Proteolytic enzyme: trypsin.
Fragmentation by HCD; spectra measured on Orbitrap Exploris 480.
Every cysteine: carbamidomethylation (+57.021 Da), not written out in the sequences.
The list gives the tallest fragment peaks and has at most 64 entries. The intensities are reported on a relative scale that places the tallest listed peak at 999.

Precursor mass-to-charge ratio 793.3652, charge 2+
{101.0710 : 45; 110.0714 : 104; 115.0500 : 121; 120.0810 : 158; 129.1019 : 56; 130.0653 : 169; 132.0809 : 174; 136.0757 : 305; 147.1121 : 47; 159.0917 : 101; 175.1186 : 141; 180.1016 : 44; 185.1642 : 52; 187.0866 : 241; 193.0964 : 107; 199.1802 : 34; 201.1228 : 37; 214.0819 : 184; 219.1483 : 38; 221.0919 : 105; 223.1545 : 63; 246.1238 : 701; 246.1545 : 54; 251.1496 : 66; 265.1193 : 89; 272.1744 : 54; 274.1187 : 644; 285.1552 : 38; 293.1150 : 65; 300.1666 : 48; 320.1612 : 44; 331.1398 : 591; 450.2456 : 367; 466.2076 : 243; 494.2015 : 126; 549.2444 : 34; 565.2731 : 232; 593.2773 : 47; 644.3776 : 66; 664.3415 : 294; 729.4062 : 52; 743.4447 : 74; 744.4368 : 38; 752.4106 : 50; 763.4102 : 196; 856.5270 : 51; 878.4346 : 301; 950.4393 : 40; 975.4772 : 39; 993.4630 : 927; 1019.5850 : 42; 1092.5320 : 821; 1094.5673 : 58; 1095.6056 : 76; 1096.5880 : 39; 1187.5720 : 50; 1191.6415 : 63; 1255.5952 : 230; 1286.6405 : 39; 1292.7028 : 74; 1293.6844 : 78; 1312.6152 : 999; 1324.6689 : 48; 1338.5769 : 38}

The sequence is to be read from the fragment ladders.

For precursor m/z 793.3652 and charge 2+: neutral mass 1584.716 Da.

y series | from C-terminus | start H2O + H+ (19.018):
y1 175.1186: +156.1008 = R
y2 246.1545: +71.0359 = A
y4 450.2456: +204.0911 = possibly F + G (order not shown)
y5 565.2731: +115.0275 = D
y6 664.3415: +99.0684 = V
y7 763.4102: +99.0687 = V
y8 878.4346: +115.0244 = D
y9 993.4630: +115.0284 = D
y10 1092.5320: +99.0690 = V
y11 1255.5952: +163.0632 = Y
y12 1312.6152: +57.0200 = G
MH+ minus the last y ion: 273.11 = possibly C(+57.02) + L/I, or S + W (order not shown)

Beginning at a proton (1.007), read the b ions from the N-terminus:
b2 274.1187: +273.1114 = possibly C(+57.02) + L/I, or S + W (order not shown)
b3 331.1398: +57.0211 = G
b4 494.2015: +163.0617 = Y
b5 593.2773: +99.0758 = V

From these steps alone: (273.1114 Da)GYVDDVVD(204.0911 Da)AR.

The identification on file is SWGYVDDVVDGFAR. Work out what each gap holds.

SW accounts for the 273.1114 gap (calc. 273.111).
GF accounts for the 204.0911 gap (calc. 204.090).
Its calculated mass is 1584.721 Da, and the precursor gives 1584.716.

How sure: almost certain
Fragment annotation: 175.1186 y1; 246.1545 y2; 450.2456 y4; 565.2731 y5; 664.3415 y6; 763.4102 y7; 878.4346 y8; 993.4630 y9; 1092.5320 y10; 1255.5952 y11; 1312.6152 y12; 274.1187 b2; 331.1398 b3; 494.2015 b4; 593.2773 b5; 246.1238 a2; 466.2076 a4; 193.0964 internal GY-CO; 221.0919 internal GY; 320.1612 internal GYV; 120.0810 imm(F); 136.0757 imm(Y); 159.0917 imm(W)